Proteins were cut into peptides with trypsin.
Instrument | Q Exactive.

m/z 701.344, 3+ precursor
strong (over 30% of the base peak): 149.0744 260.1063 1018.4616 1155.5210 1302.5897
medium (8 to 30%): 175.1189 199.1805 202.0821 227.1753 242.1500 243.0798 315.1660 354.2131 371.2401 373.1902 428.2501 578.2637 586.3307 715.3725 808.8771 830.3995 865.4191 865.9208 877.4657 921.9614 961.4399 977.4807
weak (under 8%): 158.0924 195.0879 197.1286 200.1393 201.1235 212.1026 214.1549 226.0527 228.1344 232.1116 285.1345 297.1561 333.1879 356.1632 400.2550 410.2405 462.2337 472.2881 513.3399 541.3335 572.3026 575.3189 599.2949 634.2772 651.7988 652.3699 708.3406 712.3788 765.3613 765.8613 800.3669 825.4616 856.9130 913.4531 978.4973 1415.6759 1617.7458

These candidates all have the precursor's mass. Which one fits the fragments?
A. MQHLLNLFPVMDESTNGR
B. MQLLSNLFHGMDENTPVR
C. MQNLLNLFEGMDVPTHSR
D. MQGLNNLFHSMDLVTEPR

B = MQLLSNLFHGMDENTPVR. For the b and y ions, the match counts are 3 for A, 20 for B, 3 for C and 3 for D.

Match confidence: high
Assigned peaks: {"b2": 260.1063, "y9": 1018.4616, "y10": 1155.5210, "y11": 1302.5897, "y16²⁺": 921.9614, "b3": 373.1902, "int LSN": 315.1660, "b2-NH3": 243.0798, "y15²⁺ 13C": 865.9208, "y6": 715.3725, "y14²⁺": 808.8771, "y10²⁺": 578.2637, "y15²⁺": 865.4191, "int SN": 202.0821, "y3": 371.2401, "y7": 830.3995, "y1": 175.1189, "y8": 961.4399, "int LL-CO": 199.1805, "int LL": 227.1753, "y5": 586.3307, "int LLSN": 428.2501, "y3-NH3": 354.2131, "y17-NH3²⁺": 977.4807, "int QL": 242.1500, "int FH": 285.1345, "int PV": 197.1286, "int QL-CO": 214.1549, "y4": 472.2881, "y13²⁺ 13C": 765.8613, "y13²⁺": 765.3613, "y12": 1415.6759, "y11²⁺": 651.7988, "y4-NH3²⁺": 228.1344, "a2": 232.1116, "int LSN-H2O": 297.1561, "int SNLF": 462.2337, "y1-NH3": 158.0924, "y16-NH3²⁺": 913.4531, "y15-NH3²⁺": 856.9130, "y12²⁺": 708.3406, "int HG": 195.0879, "y14-NH3²⁺": 800.3669, "b3-NH3": 356.1632, "int LS": 201.1235}